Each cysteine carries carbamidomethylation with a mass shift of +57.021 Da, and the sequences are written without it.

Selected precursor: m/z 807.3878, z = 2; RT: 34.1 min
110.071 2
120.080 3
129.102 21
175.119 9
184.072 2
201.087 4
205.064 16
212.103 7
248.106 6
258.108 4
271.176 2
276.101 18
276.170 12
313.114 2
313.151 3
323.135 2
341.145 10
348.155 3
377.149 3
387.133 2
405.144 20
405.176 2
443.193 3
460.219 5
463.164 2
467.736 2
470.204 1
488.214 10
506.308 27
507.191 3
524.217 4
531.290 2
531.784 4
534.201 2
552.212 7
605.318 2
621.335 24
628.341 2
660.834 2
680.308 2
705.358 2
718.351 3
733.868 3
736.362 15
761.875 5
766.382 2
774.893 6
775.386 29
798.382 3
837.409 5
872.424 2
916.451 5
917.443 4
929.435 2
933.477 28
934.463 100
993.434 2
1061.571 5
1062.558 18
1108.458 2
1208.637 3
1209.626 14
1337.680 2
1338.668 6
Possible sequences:
  M(+15.99)GAEFKPTN(+0.98)DFALR (confident)
Molecular formula: C71H108N18O23S
Calculated mass: 1612.7555 Da
Bond coverage: 11 of 13
Protein: Hemin receptor (CTM53_00270, A0AAJ3VD80)
Location: 415-428
Order not fixed by the main ion series: F11-L13
Annotation:
120.08  imm. F
175.12  y1
201.09  int AE
205.06  b2
212.10  b3-64
248.11  a3
258.11  int GAE
271.18  y2-17
276.10  b3
276.17  int FK
341.15  b4-64
348.16  int AEF
377.15  a4
387.13  b4-18
405.14  b4
405.18  int GAEF
467.74  y8(2+)
488.21  b9-18(2+)
506.31  y4
524.22  a5
531.78  y9(2+)
534.20  b5-18
552.21  b5
605.32  y10(2+)
621.34  y5
660.83  y11-18(2+)
680.31  b6
705.36  y12(2+)
718.35  y6-18
733.87  y13(2+)
736.36  y6
775.39  precursor-64(2+)
798.38  precursor-18(2+)
837.41  y7
916.45  y8-18
917.44  y8-17
929.44  b9-64
934.46  y8
993.43  b9
1062.56  y9
1108.46  b10
1209.63  y10
1338.67  y11

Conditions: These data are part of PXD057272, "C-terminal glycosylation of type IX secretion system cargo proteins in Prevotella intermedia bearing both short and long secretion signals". Taxonomy: Prevotella intermedia ATCC 25611 = DSM 20706. Cleavage enzyme: trypsin. Analysis was carried out on Orbitrap Fusion Lumos.